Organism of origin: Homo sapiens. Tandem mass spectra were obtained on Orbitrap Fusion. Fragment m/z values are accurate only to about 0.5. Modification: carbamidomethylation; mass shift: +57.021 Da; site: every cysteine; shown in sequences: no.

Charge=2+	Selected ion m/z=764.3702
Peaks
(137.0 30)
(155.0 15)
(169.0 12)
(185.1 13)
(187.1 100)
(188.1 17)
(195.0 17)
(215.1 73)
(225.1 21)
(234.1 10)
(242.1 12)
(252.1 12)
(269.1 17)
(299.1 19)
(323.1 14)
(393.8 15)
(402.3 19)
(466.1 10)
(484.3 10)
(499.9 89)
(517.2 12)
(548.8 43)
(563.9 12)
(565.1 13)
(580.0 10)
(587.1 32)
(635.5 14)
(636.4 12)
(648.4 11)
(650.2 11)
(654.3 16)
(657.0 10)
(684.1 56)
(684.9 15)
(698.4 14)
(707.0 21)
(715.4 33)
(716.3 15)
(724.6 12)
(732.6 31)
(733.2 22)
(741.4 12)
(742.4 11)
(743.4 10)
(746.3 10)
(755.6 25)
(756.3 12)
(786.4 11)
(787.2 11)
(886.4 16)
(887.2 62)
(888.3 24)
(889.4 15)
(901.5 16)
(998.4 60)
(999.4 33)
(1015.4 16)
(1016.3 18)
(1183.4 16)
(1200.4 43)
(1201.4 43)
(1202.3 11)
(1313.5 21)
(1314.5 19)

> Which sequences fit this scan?
TIIGQQGDQSCANK(+8.01) (99%)

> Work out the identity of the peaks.
155.0 is y1+, 269.1 is y2+, 499.9 is y4+, 587.1 is y5+, 715.4 is y6+, 887.2 is y8+, 1015.4 is y9+, 1200.4 is y11+, 1313.5 is y12+, 215.1 is b2+, 698.4 is b7+, 137.0 is y1-H2O+, 252.1 is y2-NH3+, 323.1 is y3-NH3+, 1183.4 is y11-NH3+, 187.1 is a2+, 755.6 is precursor-H2O++, 716.3 is y6+ iso1, 888.3 is y8+ iso1, 1314.5 is y12+ iso1

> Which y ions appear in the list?
y1, y2, y4, y5, y6, y8, y9, y11 and y12.

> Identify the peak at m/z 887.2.
m/z 887.2 represents y8+, namely the last 8 residues (GDQSCANK), charge 1+.